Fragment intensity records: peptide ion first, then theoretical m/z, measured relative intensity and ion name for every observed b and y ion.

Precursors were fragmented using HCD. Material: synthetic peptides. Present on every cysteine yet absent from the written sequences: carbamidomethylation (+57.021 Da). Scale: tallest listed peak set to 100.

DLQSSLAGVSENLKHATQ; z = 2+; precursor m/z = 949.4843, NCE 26
229.118	20	b2
357.177	30	b3
444.209	20	b4
456.220	30	y4
531.241	10	b5
584.315	20	y5
644.325	20	b6
715.362	30	b7
771.400	30	y15^2+
772.384	20	b8
790.407	10	b15^2+
811.442	10	y7
825.926	50	b16^2+
835.429	30	y16^2+
871.452	20	b9
876.450	50	b17^2+
891.971	20	y17^2+
940.485	100	y8
1027.517	70	y9
1126.585	10	y10
1183.607	70	y11
1254.644	40	y12

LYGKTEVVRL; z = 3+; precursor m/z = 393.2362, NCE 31
132.102	7	y1
288.203	6	y2
387.271	13	y3
422.766	9	y7^2+
451.277	10	y8^2+
486.340	17	y4
532.809	16	y9^2+
615.382	38	y5
716.430	100	y6
901.547	14	y8

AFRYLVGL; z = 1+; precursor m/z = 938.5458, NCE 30
219.113	34	b2
375.214	100	b3
538.277	41	b4
651.361	48	b5
750.430	41	b6